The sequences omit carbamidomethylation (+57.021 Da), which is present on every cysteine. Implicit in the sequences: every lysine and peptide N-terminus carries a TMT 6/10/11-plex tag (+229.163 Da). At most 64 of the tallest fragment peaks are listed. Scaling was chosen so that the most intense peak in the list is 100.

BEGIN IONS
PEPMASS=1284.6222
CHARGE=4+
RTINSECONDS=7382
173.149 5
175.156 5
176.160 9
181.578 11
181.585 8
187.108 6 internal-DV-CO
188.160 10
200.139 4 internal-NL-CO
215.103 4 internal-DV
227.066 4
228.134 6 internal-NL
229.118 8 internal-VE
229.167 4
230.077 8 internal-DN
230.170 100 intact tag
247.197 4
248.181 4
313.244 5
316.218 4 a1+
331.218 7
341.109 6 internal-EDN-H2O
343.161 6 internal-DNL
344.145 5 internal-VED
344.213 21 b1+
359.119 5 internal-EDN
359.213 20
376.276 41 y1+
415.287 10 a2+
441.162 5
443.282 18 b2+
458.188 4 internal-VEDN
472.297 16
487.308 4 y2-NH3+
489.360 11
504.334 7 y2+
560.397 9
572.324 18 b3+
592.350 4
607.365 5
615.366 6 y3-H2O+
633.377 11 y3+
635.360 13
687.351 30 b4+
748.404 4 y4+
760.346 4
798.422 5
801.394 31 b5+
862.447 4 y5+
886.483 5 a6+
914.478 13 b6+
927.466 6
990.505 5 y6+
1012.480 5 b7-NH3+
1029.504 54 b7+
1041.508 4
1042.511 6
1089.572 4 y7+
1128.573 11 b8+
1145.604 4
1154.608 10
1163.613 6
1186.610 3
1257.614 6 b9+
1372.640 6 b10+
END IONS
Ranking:
#1 NVEDNLDVEDNLDVEDNLINVKES[Phospho]KDT[Phospho]EVQNDEQK	confident, 99%
Chemical formula: C198[13C]16H350N50[15N]4O86P2
Mass error: +0.6 ppm
Explained intensity: 70%
Observed mass: 5134.460 Da

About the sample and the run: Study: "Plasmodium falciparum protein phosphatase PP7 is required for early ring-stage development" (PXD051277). Sample from Plasmodium falciparum 3D7. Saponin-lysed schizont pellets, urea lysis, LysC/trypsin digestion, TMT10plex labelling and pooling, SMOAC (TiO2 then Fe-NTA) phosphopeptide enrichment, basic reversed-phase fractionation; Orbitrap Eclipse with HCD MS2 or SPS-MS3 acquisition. The sample: strain: 3D7 DiCre PP7-HA:loxP; material: schizonts (saponin-lysed parasite pellet); medium: RPMI 1640 with Albumax II in human erythrocytes; extract: SMOAC phosphopeptide enrichment, basic reversed-phase fractionation; tmt channels: vehicle (DMSO) vs rapamycin-induced PP7 disruption, 5 each; fraction: fraction 4. The proteins underwent trypsin digestion. Note that the data were acquired on Orbitrap Eclipse with HCD fragmentation.